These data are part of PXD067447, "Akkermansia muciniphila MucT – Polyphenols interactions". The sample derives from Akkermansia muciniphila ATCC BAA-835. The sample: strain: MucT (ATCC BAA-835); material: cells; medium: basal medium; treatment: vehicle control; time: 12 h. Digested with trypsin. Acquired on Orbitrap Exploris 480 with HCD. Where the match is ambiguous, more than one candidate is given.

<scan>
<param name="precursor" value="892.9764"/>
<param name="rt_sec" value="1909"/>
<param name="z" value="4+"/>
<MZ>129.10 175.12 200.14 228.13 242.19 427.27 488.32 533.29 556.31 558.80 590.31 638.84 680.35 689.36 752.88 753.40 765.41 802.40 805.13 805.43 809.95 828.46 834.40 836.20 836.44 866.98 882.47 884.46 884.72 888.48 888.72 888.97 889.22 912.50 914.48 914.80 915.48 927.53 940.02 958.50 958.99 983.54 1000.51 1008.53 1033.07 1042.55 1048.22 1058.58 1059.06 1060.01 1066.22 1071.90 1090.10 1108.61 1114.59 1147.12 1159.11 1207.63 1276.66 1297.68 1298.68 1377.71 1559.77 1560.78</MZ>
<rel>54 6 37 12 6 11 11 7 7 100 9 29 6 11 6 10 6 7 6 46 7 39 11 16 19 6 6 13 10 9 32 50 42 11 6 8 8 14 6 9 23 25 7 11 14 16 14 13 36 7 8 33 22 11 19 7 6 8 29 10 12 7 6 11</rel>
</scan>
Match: NLKAEYDLSNNKNVSFILKTPHDVPQDILSR
Certainty: very strong, 99%
PTMs: none; Mass error: +2.2 ppm; Source protein: Valine--tRNA ligase (valS, B2UMS7); Position in protein: 754-784; Organism: Akkermansia muciniphila; Measured neutral mass: 3567.876 Da; Order not shown by the fragments: N1-L2, Y6-D7, L8-K12, F16-I17, L18-K19, P25-D27, I28-S30
Ions assigned:
- y1+, 175.12
- a2+, 200.14
- b2+, 228.13
- internal LK, 242.19
- b4+, 427.27
- y4+, 488.32
- b5+, 556.31
- y10++, 590.31
- y11++, 638.84
- y12-H2O++, 680.35
- y12++, 689.36
- b13++, 752.88
- b14++, 802.40
- y14++, 809.95
- y7+, 828.46
- b7+, 834.40
- y29++++, 836.20
- y29++++ 13C, 836.44
- precursor-H2O++++, 888.48
- precursor-NH3++++, 888.72
- precursor-NH3++++ 13C, 888.97
- precursor-NH3++++ 13C2, 889.22
- y24+++, 912.50
- b24+++, 914.48
- y8+, 927.53
- y16++, 940.02
- y17++, 983.54
- y18++, 1033.07
- y9+, 1042.55
- y27+++, 1048.22
- y28+++, 1071.90
- y19++, 1090.10
- y29+++, 1114.59
- b20++, 1147.12
- y11+, 1276.66
- y12+, 1377.71